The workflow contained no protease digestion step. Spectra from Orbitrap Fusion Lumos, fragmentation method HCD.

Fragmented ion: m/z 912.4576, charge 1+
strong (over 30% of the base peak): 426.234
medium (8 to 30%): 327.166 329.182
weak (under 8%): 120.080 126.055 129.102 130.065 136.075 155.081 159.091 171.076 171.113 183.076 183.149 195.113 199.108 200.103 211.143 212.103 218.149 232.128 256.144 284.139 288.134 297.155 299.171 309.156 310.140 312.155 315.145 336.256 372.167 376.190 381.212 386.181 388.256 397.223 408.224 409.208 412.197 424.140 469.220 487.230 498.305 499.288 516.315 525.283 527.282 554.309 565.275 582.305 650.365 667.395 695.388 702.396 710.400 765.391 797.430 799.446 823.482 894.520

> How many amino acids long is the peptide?
Peptide length = 8 residues.

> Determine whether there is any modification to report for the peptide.
No, none.

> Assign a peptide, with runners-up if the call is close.
1. AQWTPPNV, 0.99

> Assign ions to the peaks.
232.128 y2
329.182 y3
426.234 y4
527.282 y5
200.103 b2
386.181 b3
487.230 b4
408.224 y4-H2O
409.208 y4-NH3
469.220 b4-H2O
171.113 int. TP-CO
195.113 int. PP
199.108 int. TP
212.103 int. PN
288.134 int. WT
309.156 int. PPN
315.145 int. QW
159.091 imm W

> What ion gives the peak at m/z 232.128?
m/z: 232.128 | Ion: y2 | Description: the last 2 residues (NV), charge 1+

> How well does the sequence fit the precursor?
Since the calculated m/z is 912.4574, the error works out to +0.2 ppm.

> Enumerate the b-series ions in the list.
b2, b3 and b4.

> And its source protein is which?
Fibronectin (FN1, P02751), residues 1831 to 1838.